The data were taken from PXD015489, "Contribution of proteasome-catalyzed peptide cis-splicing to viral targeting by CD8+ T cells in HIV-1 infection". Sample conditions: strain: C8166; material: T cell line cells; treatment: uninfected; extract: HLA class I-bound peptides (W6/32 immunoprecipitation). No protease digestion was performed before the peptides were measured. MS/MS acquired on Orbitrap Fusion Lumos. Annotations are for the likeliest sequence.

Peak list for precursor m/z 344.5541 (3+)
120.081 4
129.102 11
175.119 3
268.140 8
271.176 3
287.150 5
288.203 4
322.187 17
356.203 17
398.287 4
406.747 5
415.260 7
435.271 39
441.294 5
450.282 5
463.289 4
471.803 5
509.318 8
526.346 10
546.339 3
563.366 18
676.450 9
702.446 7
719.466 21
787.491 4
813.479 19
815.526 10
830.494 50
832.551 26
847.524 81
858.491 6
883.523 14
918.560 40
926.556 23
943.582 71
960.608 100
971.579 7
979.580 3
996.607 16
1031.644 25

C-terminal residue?
Leucine or isoleucine, i.e. L/I.

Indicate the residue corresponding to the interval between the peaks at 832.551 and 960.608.
The observed gap, 128.057, agrees with the residue mass of glutamine (Q), 128.059.

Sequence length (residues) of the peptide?
Its length is 8 residues.

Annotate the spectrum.
288.203: y2 +RL; 435.271: y3 +F; 563.366: y4 +K; 676.450: y5 +L; 832.551: y6 +R; 960.608: y7 +Q; 356.203: b3 +AQR; 271.176: y2-NH3; 546.339: y4-NH3; 815.526: y6-NH3; 943.582: y7-NH3; 883.523: b7-NH3; 1031.644: prec; 398.287: internal RLK; 526.346: internal QRLK; 120.081: imm. F

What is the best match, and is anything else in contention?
{"AQRLKFRL": "very high, 99%"}

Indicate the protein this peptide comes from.
Proteasome subunit beta type-3 (PSMB3, P49720), residues 64 to 71.

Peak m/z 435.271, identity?
The annotation at m/z 435.271 is y3, which stands for the last 3 residues (FRL), charge 1+.

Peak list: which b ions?
b3.

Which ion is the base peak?
The ion y7 gives the peak at m/z 960.608; it corresponds to the last 7 residues (QRLKFRL), charge 1+.